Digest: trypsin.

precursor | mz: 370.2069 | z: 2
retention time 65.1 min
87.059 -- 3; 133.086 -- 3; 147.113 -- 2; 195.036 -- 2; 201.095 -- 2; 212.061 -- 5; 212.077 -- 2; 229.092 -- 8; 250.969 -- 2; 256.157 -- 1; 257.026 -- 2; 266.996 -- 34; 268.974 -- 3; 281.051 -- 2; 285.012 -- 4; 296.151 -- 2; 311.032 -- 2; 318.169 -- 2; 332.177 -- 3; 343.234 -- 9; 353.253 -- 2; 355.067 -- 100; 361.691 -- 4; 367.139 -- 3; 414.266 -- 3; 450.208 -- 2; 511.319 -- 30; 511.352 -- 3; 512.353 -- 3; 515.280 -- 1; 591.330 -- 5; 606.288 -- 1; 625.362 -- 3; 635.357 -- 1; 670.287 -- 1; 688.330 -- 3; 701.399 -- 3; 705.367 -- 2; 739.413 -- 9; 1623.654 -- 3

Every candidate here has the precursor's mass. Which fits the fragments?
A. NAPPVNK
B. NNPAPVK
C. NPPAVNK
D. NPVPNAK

Option: B; peptide: NNPAPVK.

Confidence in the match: 99%
Fragment assignments: 147.11 y_1, 201.10 a_2, 229.09 b_2, 343.23 y_3, 361.69 prec-17^2, 414.27 y_4, 511.32 y_5, 625.36 y_6